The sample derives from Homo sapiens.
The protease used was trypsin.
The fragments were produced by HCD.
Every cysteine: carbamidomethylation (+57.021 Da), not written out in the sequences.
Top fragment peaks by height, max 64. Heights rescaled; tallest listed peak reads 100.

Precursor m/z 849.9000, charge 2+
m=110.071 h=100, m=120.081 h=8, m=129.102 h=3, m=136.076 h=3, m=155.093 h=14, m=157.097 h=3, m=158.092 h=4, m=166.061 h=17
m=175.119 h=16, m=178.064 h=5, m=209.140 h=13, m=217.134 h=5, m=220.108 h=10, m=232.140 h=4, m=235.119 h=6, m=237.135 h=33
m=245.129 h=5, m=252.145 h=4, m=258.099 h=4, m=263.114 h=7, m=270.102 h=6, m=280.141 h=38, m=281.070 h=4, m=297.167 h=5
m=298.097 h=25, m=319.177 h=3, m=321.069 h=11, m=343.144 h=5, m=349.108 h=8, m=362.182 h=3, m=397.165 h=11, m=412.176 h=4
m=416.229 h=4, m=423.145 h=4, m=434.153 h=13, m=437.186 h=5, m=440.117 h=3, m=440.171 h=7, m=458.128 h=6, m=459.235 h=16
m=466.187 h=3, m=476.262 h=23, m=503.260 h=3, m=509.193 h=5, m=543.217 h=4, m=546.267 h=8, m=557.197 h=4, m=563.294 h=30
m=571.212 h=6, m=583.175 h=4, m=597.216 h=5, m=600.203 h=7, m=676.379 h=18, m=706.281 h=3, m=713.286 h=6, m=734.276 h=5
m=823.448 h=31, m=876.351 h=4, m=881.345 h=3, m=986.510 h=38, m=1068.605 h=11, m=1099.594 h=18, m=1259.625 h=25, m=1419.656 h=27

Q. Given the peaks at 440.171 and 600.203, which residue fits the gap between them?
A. The spacing of 160.032 matches cysteine (C) with carbamidomethylation, whose residue mass is 160.031.

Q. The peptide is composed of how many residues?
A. 13 residues long.

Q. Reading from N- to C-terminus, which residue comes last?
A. Arginine, written R.

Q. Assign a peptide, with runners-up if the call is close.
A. (+43.01)-VHCCLYFISPFGR (confident, 99%)

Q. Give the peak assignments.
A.
110.07: imm(H)
986.51: y8
280.14: b2
823.45: y7
563.29: y5
1419.66: y11
298.10: internal HC
1259.63: y10
476.26: y4
1099.59: y9
676.38: y6
459.24: y4-NH3
175.12: y1
434.15: internal CCL
321.07: internal CC
120.08: imm(F)
546.27: y5-NH3
440.17: b3
600.20: b4
270.10: internal HC-CO
458.13: internal HCC
571.21: internal HCCL
713.29: b5
437.19: internal CLY
217.13: internal PF-CO
245.13: internal PF
597.22: internal CCLY
412.18: a3
232.14: y2
252.15: a2
876.35: b6
158.09: y1-NH3
362.18: y3-NH3
136.08: imm(Y)